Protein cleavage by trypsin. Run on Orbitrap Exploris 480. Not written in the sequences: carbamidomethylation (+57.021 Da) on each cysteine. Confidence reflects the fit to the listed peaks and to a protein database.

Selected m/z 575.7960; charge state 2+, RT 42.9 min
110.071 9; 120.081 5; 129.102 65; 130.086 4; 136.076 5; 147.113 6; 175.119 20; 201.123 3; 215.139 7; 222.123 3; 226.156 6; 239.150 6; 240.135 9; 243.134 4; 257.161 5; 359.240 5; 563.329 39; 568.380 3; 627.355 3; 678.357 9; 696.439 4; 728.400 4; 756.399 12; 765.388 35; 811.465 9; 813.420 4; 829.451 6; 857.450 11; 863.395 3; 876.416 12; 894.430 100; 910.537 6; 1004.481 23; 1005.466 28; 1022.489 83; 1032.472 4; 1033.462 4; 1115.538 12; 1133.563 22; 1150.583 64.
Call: KQESDGFAIR
Match confidence: secure, 99%
PTMs: none
Molecular formula: C49H79N15O17
Monoisotopic mass: 1149.5778 Da
Mass error: -0.3 ppm
Intensity explained: 67%
Cleavages seen: 8 of 9
Labelled peaks: y1 (175.119) | y3 (359.240) | y5 (563.329) | y6 (678.357) | y7 (765.388) | y8 (894.430) | y9 (1022.489) | b2 (257.161) | b8 (863.395) | y8-H2O (876.416) | y9-H2O (1004.481) | y9-NH3 (1005.466) | b2-H2O (239.150) | b2-NH3 (240.135) | prec (1150.583) | F immonium (120.081)